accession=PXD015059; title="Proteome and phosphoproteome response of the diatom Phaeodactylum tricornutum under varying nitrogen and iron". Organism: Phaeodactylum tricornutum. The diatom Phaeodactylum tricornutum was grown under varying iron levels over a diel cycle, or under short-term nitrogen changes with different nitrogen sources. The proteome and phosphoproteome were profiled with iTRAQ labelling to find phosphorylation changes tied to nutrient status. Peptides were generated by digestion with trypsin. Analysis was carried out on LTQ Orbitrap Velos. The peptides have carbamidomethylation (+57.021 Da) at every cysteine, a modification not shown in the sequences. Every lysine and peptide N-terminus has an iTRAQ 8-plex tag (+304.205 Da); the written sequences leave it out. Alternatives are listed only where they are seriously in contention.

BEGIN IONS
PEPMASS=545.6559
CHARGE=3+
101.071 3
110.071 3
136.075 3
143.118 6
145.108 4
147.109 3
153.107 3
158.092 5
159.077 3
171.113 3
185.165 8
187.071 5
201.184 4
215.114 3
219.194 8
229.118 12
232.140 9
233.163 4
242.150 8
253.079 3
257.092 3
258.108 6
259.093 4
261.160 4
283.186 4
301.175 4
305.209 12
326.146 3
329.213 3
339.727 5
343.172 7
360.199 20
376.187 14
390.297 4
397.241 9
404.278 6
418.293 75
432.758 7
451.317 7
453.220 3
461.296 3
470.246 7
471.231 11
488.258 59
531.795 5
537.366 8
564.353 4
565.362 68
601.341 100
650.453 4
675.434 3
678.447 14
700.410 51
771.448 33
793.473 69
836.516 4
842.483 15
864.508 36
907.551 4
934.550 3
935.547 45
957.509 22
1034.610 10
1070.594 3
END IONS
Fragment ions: 232.14 -> y2 | 360.20 -> y3 | 488.26 -> y4 | 601.34 -> y5 | 301.18 -> y5²⁺ | 700.41 -> y6 | 771.45 -> y7 | 842.48 -> y8 | 957.51 -> y9 | 1070.59 -> y10 | 418.29 -> b1 | 565.36 -> b2 | 678.45 -> b3 | 793.47 -> b4 | 864.51 -> b5 | 935.55 -> b6 | 1034.61 -> b7 | 158.09 -> y1-NH3 | 215.11 -> y2-NH3 | 343.17 -> y3-NH3 | 470.25 -> y4-H2O | 471.23 -> y4-NH3 | 390.30 -> a1 | 537.37 -> a2 | 650.45 -> a3 | 836.52 -> a5 | 907.55 -> a6 | 143.12 -> internal AV-CO | 159.08 -> internal DA-CO | 171.11 -> internal AV | 187.07 -> internal DA | 229.12 -> internal LD | 233.16 -> internal FL-CO | 242.15 -> internal IQ | 258.11 -> internal DAA | 261.16 -> internal FL | 376.19 -> internal FLD | 101.07 -> imm(Q)
Candidate peptides:
  LFLDAAVIQQGR [99%]
PTMs: only the fixed ones | Chemical formula: C67[13C]7H123N20[15N]O20 | Monoisotopic mass: 1633.9458 Da | Matched intensity: 86% | Cleavages seen: 10 of 11 | Protein match: Helicase C-terminal domain-containing protein (PTTT1_LOCUS24061, A0A8J9S5L4) | Location: 284-295 | Observed mass: 1633.946 Da | Order not shown by the fragments: G11-R12